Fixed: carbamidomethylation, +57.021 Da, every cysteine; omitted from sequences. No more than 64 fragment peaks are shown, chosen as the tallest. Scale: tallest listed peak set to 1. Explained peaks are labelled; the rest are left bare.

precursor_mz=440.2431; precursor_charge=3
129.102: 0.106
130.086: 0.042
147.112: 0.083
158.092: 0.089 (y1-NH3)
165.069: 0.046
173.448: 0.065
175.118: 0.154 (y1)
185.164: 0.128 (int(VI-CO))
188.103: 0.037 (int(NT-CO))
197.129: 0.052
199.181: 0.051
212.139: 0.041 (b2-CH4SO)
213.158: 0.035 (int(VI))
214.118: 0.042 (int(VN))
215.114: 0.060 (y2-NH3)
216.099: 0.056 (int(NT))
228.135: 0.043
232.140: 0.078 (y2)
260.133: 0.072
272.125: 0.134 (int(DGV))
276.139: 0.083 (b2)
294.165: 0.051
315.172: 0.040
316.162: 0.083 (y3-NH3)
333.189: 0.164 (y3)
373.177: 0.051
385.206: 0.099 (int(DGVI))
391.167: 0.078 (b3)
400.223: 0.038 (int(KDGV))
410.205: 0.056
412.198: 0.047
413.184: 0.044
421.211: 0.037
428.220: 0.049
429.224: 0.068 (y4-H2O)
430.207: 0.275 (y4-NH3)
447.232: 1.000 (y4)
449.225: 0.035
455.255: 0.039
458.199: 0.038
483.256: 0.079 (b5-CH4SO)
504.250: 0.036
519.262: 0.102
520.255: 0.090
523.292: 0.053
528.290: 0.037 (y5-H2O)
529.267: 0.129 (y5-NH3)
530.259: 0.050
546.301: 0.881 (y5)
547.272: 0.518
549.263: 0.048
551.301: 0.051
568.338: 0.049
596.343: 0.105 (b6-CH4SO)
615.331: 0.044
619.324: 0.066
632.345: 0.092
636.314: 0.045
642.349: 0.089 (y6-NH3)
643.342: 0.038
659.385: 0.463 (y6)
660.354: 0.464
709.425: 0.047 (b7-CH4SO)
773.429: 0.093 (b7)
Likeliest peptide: M[Oxidation]KDGVILVNTGR (99%)
Mods: oxidation on M1
Chemical formula: C55H99N17O18S
Monoisotopic mass: 1317.7075 Da
Error: -0.0 ppm
Backbone bonds with an ion: 8 of 11
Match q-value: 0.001
Measured neutral mass: 1317.707 Da
Residues the ladder does not order: M1-K2, G4-I6

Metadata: Sampled organism(s): Fusobacterium nucleatum subsp. nucleatum ATCC 23726. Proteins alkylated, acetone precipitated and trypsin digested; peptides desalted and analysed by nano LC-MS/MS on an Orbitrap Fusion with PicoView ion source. The sample: strain: ATCC 23726. Digestion of the proteins employed trypsin. Precursors were fragmented using HCD; instrument: Orbitrap Fusion.